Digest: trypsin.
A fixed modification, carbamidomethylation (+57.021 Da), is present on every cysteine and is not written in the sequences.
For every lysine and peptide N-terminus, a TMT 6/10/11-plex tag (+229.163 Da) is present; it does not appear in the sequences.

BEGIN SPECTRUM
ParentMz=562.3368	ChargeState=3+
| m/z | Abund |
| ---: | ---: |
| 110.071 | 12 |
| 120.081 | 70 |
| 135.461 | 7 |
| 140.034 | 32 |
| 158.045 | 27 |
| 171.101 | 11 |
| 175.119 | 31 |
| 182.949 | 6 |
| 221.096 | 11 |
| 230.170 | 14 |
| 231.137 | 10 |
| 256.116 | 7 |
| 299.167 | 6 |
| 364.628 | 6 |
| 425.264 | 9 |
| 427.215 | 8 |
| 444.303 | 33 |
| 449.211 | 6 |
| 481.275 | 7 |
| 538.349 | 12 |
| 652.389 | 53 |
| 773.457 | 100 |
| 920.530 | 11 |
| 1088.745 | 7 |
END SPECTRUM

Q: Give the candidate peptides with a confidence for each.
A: LTITDFINILHR [99%]

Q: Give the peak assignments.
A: Imm-H at 110.07; Imm-F at 120.08; y1 at 175.12; whole tag at 230.17; y3 at 425.26; b2 at 444.30; y4 at 538.35; y5 at 652.39; b5 at 773.46; b6 at 920.53

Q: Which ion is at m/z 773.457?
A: mz=773.457; ion=b5; description=the first 5 residues (LTITD), charge 1+

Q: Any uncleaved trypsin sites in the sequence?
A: None.